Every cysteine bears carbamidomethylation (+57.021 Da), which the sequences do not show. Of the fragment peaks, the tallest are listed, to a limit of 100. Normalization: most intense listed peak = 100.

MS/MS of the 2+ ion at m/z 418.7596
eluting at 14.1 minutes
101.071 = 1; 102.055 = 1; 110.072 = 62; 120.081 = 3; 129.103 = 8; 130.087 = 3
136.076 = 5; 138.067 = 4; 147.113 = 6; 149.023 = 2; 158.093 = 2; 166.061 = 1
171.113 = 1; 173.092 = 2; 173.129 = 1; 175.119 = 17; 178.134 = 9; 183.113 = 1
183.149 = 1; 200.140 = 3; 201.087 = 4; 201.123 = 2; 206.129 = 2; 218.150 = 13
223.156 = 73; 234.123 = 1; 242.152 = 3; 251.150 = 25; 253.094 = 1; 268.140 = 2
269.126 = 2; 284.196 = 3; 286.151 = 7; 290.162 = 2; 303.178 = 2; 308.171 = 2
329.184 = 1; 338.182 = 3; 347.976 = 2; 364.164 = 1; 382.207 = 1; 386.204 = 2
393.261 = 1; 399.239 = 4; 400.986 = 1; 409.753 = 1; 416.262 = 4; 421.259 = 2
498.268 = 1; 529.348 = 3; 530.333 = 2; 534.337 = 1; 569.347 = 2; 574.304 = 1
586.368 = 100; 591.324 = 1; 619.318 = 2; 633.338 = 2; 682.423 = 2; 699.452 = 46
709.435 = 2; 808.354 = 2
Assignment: HIGIIQR
ID confidence: 99%
Modifications: none
Calculated monoisotopic mass: 835.5028 Da
Error: +2.2 ppm
Matched intensity: 78%
From protein: ABC transporter, ATP-binding protein (VC_0589, Q9KUD3)
Position in protein: 204-210
Fragment assignments:
- 586.368: y5
- 223.156: a2
- 110.072: Imm-H
- 699.452: y6
- 251.150: b2
- 175.119: y1
- 286.151: y2-17
- 416.262: y3
- 399.239: y3-17
- 242.152: int(IQ)
- 529.348: y4
- 284.196: int(IGI)
- 290.162: b3-18
- 569.347: y5-17
- 421.259: b4
- 308.171: b3
- 158.093: y1-17
- 682.423: y6-17
- 303.178: y2
- 534.337: b5
- 393.261: a4
- 101.071: Imm-Q
- 409.753: parent-18^2
- 171.113: int(IG)

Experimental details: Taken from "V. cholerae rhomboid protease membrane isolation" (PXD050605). Sample organism: Vibrio cholerae O1 biovar El Tor str. N16961. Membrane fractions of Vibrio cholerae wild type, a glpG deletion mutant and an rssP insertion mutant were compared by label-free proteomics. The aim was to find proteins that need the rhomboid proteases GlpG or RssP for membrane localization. Sample conditions: strain: N16961; material: membrane fraction; fraction: gel band 10. Digestion was done with trypsin. Run on Orbitrap Fusion Lumos.